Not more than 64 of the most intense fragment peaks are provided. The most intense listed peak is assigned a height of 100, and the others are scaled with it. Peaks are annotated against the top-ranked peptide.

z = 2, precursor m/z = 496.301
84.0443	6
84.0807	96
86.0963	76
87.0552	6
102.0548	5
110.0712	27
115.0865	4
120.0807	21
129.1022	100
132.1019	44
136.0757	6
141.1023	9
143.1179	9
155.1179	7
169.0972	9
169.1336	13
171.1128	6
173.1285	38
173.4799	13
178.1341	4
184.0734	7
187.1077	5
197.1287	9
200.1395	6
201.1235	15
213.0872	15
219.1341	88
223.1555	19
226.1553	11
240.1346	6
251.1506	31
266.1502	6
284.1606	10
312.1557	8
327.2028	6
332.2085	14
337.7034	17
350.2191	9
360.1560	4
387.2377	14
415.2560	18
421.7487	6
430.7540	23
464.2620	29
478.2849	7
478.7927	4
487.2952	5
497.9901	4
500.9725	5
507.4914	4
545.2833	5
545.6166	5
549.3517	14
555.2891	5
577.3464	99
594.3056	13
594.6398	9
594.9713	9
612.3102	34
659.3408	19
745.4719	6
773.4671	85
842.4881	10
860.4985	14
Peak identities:
132.1019: y1
219.1341: y2
415.2560: y4
251.1506: b2
350.2191: b3
464.2620: b4
577.3464: b5
337.7034: b6^2
773.4671: b7
387.2377: b7^2
860.4985: b8
430.7540: b8^2
201.1235: y2-H2O
332.2085: b3-H2O
842.4881: b8-H2O
421.7487: b8-H2O^2
223.1555: a2
549.3517: a5
745.4719: a7
487.2952: prec-H2O^2
169.0972: internal VS-H2O
169.1336: internal PV-CO
187.1077: internal VS
197.1287: internal PV
266.1502: internal PVS-H2O
284.1606: internal PVS
327.2028: internal LVN
86.0963: imm L/I
87.0552: imm N
110.0712: imm H
Suggested sequence: HLVNLPVSL
Confidence: firm
Modified residues: none
Theoretical neutral mass: 990.5862 Da
Explained intensity: 59%
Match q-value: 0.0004
From protein: Transmembrane protein 94 (TMEM94, Q12767)
Protein positions: 173-181

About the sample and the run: Material from Homo sapiens was analysed. The sample: run type: fraction series; strain: SK-N-MC expressing HLA-A*02:01; material: cells; health: Ewing sarcoma; treatment: interferon gamma; dose: 100 IU/mL; time: 24 h; extract: HLA class I peptides (bb7.2 immunoprecipitation); fraction: 8. Sample preparation did not include digestion with a protease. Tandem mass spectra were obtained on Orbitrap Fusion by means of HCD fragmentation.